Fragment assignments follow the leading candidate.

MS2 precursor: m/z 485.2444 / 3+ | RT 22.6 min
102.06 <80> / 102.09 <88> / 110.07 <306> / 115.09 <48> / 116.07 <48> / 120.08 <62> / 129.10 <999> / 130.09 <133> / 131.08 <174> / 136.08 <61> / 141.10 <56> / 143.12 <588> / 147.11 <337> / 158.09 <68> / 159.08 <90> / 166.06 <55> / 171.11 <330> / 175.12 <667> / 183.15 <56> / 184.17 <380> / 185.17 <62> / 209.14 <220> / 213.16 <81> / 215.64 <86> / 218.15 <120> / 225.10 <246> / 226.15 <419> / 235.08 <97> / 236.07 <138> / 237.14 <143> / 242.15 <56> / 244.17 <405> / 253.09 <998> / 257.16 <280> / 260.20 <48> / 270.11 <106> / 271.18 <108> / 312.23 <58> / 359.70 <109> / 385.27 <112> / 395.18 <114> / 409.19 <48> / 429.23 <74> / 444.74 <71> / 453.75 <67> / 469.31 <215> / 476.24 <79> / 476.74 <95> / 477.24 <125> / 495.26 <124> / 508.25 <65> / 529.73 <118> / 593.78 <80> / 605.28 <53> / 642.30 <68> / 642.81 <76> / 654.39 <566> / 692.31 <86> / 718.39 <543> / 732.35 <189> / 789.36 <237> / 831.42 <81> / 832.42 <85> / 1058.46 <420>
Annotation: 102.06 = imm(E), 129.10 = y1-H2O, 130.09 = y1-NH3, 143.12 = a2, 147.11 = y1, 171.11 = b2, 218.15 = y2, 270.11 = PGD internal, 395.18 = y7++, 476.24 = y4, 495.26 = PKPGD internal, 529.73 = y10++, 593.78 = y11++, 605.28 = y5, 642.30 = y12++, 692.31 = y6, 789.36 = y7, 832.42 = b9-NH3, 1058.46 = y10
Likeliest peptide: VAPKPGDPSEEEAK
Estimated confidence: 99%
Modified residues: none
Calculated monoisotopic mass: 1452.7096 Da
Precursor error: +1.2 ppm
Matched intensity: 34%
Bonds covered: 9 of 13
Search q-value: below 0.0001
Measured neutral mass: 1452.711 Da
Order not shown by the fragments: V1-A2, P5-D7

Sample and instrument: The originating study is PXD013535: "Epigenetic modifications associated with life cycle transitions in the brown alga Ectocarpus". Taxon: Ectocarpus siliculosus. Proteins were proteolysed with trypsin. Instrument: Q Exactive HF-X; fragmentation: HCD.